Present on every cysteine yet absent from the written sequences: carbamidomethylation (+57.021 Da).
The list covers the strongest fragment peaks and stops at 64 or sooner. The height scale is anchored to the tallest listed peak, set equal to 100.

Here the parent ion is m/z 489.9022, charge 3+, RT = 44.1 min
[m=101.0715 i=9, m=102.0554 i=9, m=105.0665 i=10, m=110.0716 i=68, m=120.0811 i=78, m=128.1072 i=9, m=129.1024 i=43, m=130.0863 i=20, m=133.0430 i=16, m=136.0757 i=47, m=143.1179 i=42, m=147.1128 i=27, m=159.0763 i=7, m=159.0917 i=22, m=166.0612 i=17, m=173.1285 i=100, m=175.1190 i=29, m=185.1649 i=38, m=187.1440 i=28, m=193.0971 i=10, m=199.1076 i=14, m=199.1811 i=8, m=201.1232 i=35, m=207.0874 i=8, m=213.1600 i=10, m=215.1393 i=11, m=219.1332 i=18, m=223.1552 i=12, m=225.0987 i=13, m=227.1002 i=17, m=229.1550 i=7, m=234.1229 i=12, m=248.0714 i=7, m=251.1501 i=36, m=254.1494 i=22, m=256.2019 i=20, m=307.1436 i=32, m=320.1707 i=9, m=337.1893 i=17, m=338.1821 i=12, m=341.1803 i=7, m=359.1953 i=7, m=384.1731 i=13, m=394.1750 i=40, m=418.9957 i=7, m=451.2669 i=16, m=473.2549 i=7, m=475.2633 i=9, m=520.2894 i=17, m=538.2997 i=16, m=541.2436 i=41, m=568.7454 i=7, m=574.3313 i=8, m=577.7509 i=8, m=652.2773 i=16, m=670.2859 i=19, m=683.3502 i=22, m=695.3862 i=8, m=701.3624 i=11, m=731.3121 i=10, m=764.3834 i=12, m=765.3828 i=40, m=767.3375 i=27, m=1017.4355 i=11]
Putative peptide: SIIHSYPEFSCK
Confidence: confident, 99%
Modified residues: only the fixed ones; Chemical formula: C66H98N16O20S; Calculated monoisotopic mass: 1466.6864 Da; Precursor mass error: -1.1 ppm; Explained intensity: 63%; Cleavages seen: 10 of 11; Species: Homo sapiens; Order not shown by the fragments: S1-I2
Fragment ions: 102.0554 = immonium E; 110.0716 = immonium H; 120.0811 = immonium F; 129.1024 = y1-H2O; 130.0863 = y1-NH3; 133.0430 = immonium C(cam); 136.0757 = immonium Y; 147.1128 = y1; 173.1285 = a2; 201.1232 = b2; 207.0874 = internal HS-H2O; 223.1552 = internal IH-CO; 225.0987 = internal HS; 248.0714 = internal SC; 251.1501 = internal IH; 307.1436 = y2; 320.1707 = internal IHS-H2O; 338.1821 = internal IHS; 384.1731 = y6²⁺; 394.1750 = y3; 451.2669 = b4; 520.2894 = b5-H2O; 538.2997 = b5; 541.2436 = y4; 568.7454 = y9-H2O²⁺; 577.7509 = y9²⁺; 652.2773 = y5-H2O; 670.2859 = y5; 683.3502 = b6-H2O; 701.3624 = b6; 767.3375 = y6; 1017.4355 = y8

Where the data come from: In terms of species, the sample is from Homo sapiens. Sample details: material: liver tissue; method: LC-MS/MS, Q Exactive HF. Which fragmentation method? HCD.